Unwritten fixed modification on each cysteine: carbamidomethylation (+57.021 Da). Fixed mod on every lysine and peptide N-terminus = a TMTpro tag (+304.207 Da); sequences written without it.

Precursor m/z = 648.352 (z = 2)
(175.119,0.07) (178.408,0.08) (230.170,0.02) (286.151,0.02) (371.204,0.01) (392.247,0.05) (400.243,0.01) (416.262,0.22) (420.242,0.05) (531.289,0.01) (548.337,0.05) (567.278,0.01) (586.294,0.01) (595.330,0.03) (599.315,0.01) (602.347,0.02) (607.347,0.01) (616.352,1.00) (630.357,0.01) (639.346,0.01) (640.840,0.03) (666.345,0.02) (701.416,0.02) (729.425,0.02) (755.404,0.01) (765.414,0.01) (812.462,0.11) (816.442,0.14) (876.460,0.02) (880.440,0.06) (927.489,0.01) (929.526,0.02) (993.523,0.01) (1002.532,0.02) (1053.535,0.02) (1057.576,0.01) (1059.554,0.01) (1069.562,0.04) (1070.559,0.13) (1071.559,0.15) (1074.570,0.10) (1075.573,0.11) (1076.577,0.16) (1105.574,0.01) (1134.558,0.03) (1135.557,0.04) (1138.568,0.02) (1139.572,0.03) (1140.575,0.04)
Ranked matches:
  DM(+15.99)VVDIQR (0.99)
PTMs: oxidation on M2; Formula: C48[13C]7H95N13[15N]2O18S; Cleavages seen: 7 of 7; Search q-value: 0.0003; Taxon: Homo sapiens; Observed mass: 1294.689 Da; Residues the ladder does not order: none
Fragment matches:
175.12,y(1)
286.15,y(2)-17
392.25,a(1)
416.26,y(3)
420.24,b(1)
531.29,y(4)
567.28,b(2)
602.35,b(3)-64
616.35,p-64^2
630.36,y(5)
639.35,p-18^2
666.35,b(3)
701.42,b(4)-64
729.43,y(6)
765.41,b(4)
812.46,y(7)-64
816.44,b(5)-64
876.46,y(7)
880.44,b(5)
929.53,b(6)-64
993.52,b(6)

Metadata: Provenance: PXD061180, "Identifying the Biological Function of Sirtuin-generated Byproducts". Species sampled: Homo sapiens. Sample conditions: strain: HCT116; material: cell lysate; extract: soluble fraction after 48-58 °C heat gradient; multiplexed treatments: water control, O-acetyl-ADP-ribose, ADP-ribose, nicotinamide, NAD, AMP (1 mM each). The sample was digested using trypsin. Tandem mass spectra were obtained on Orbitrap Fusion Lumos by means of HCD fragmentation.